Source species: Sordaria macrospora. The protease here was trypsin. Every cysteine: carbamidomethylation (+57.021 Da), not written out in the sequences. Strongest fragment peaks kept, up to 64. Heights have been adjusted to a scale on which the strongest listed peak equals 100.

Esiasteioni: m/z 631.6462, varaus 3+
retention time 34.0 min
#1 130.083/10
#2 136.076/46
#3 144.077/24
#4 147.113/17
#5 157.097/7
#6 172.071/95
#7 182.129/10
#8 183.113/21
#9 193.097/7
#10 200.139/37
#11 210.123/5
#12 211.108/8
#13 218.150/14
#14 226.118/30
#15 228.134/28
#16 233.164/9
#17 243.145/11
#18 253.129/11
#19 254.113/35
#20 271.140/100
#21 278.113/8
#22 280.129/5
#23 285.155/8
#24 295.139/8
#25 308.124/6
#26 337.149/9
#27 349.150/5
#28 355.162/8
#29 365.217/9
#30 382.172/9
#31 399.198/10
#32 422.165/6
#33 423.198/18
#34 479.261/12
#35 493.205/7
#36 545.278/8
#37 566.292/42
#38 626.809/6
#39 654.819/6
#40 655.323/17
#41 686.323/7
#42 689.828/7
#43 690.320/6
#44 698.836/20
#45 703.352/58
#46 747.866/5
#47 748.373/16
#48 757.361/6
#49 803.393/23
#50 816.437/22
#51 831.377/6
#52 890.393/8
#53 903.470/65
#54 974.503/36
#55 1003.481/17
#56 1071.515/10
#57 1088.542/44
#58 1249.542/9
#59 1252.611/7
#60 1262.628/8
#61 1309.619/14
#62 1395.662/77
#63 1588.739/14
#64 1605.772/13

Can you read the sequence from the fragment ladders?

The uncharged mass of the precursor at m/z 631.6462 (3+) is 1891.917 Da.

From a start of water plus a proton (19.018), the y ions read from the C-terminal end:
y1 147.113: +128.095 = K
y2 218.150: +71.037 = A
y3 365.217: +147.067 = F
y4 479.261: +114.044 = N
y5 566.292: +87.031 = S
y6 703.352: +137.060 = H
y7 816.437: +113.085 = L/I
y8 903.470: +87.033 = S
y9 974.503: +71.033 = A
y10 1088.542: +114.039 = N
y ion 1395.662: +307.120 = a gap of unknown composition
Whole peptide (MH+) minus the last y ion: 497.26 = a gap of unknown composition

Reading from the N-terminal end, the b series starts at a proton (1.007):
b2 172.071: +171.064 = perhaps G + N (order unknown)
b3 271.140: +99.069 = V
b4 399.198: +128.058 = Q

Given the precursor mass, the b ion at 399.198 and the y ion at 1395.662 break bonds that are 99.07 apart: V

That gives <gap 171.064>VQV<gap 307.120>NASLHSNFAK; these steps do not settle the rest. Each L may be isoleucine.

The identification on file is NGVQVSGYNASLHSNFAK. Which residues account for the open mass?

NG accounts for the 171.064 gap (calc. 171.064).
SGY accounts for the 307.120 gap (calc. 307.117).
The whole peptide comes to 1891.918 Da, against 1891.917 measured.

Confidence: 0.99
Fragment assignments:
| m/z | ion |
|---|---|
| 136.08 | immonium Y |
| 144.08 | a2 |
| 147.11 | y1 |
| 157.10 | int GV |
| 172.07 | b2 |
| 183.11 | y3(2+) |
| 200.14 | y2-H2O |
| 218.15 | y2 |
| 228.13 | int VQ |
| 243.15 | a3 |
| 253.13 | b3-H2O |
| 254.11 | b3-NH3 |
| 271.14 | b3 |
| 278.11 | int YN |
| 285.16 | int GVQ |
| 308.12 | int SGY |
| 349.15 | int YNA |
| 365.22 | y3 |
| 382.17 | b4-NH3 |
| 399.20 | b4 |
| 422.17 | int SGYN |
| 479.26 | y4 |
| 566.29 | y5 |
| 654.82 | y12(2+) |
| 655.32 | b13-H2O(2+) |
| 686.32 | y6-NH3 |
| 689.83 | y13-NH3(2+) |
| 698.84 | b14-H2O(2+) |
| 703.35 | y6 |
| 747.87 | y14(2+) |
| 803.39 | y15-NH3(2+) |
| 816.44 | y7 |
| 903.47 | y8 |
| 974.50 | y9 |
| 1071.52 | y10-NH3 |
| 1088.54 | y10 |
| 1309.62 | b13-H2O |
| 1395.66 | y13 |
| 1605.77 | y15-NH3 |